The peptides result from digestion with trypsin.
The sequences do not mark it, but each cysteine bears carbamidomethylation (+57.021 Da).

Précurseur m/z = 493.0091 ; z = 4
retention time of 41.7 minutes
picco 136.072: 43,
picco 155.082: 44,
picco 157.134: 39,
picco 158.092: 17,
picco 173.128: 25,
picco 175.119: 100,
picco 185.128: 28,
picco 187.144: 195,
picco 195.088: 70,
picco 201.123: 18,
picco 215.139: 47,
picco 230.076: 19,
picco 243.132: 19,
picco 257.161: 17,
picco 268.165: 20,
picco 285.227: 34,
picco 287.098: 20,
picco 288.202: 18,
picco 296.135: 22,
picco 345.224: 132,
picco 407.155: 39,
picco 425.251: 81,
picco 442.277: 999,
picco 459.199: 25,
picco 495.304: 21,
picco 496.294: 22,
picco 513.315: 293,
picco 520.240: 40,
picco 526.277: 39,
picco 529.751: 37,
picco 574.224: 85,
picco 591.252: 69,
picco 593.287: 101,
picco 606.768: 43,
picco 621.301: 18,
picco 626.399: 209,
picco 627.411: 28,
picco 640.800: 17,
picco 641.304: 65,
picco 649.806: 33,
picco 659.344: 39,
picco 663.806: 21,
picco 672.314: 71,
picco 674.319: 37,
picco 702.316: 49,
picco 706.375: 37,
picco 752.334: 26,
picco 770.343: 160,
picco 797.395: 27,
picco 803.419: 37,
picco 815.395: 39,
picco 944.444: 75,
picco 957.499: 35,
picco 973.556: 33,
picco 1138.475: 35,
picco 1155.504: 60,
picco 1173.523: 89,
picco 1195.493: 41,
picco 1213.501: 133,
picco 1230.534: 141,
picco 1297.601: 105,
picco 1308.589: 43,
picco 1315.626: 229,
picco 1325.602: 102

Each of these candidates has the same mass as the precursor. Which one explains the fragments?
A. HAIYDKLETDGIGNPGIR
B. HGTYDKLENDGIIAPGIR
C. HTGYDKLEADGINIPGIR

Chosen: B (HGTYDKLENDGIIAPGIR). b and y ion matches: 5 for A, 18 for B and 10 for C.

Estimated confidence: very strong
Assigned peaks: 155.082: internal PG; 157.134: internal IA-CO; 158.092: y(1)-NH3; 175.119: y(1); 185.128: internal IA; 195.088: b(2); 215.139: internal LE-CO; 230.076: internal ND; 243.132: internal LE; 257.161: y(5)^2; 268.165: internal PGI; 287.098: internal NDG; 288.202: y(2); 296.135: b(3); 345.224: y(3); 425.251: y(4)-NH3; 442.277: y(4); 459.199: b(4); 496.294: y(5)-NH3; 513.315: y(5); 529.751: b(9)^2; 574.224: b(5); 606.768: b(11)-H2O^2; 626.399: y(6); 663.806: b(12)-NH3^2; 672.314: b(12)^2; 702.316: b(6); 797.395: b(7)-H2O; 815.395: b(7); 944.444: b(8); 1155.504: b(10)-H2O; 1173.523: b(10); 1213.501: b(11)-NH3; 1230.534: b(11); 1325.602: b(12)-H2O